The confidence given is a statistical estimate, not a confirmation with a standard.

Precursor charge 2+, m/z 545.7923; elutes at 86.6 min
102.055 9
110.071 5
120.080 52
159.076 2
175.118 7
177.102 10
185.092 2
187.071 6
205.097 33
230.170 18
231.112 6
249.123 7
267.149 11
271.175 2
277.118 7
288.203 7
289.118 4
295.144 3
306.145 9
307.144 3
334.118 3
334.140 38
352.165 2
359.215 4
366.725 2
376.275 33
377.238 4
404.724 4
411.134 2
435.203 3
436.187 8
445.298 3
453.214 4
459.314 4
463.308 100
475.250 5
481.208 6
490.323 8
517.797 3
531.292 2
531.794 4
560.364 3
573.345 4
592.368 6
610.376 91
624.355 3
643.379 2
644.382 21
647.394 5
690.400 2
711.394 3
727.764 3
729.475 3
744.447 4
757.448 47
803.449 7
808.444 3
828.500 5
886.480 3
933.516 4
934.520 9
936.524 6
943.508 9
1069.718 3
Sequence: FGEFFSK(+229.16)
Probability: 99%
Backbone bonds with an ion: 6 of 6
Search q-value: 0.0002
Measured neutral mass: 1089.570 Da
Residues the ladder does not order: none
Matched peaks:
- Imm-E, 102.055
- Imm-F, 120.080
- internal-GE-CO, 159.076
- a2+, 177.102
- internal-GE, 187.071
- b2+, 205.097
- cleaved tag, 230.170
- internal-EF-CO, 249.123
- internal-FF-CO, 267.149
- internal-EF, 277.118
- internal-FF, 295.144
- a3+, 306.145
- b3+, 334.140
- y1+, 376.275
- y2-H2O+, 445.298
- a4+, 453.214
- y2+, 463.308
- b4+, 481.208
- y3-H2O+, 592.368
- y3+, 610.376
- y4+, 757.448
- y5+, 886.480
- y6+, 943.508

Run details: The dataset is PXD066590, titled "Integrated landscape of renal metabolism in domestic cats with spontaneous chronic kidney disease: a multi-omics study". The sample was obtained from Felis catus. The sample: material: kidney medulla. Enzyme used for proteolysis: trypsin. The mass spectrometer was Orbitrap Fusion Lumos.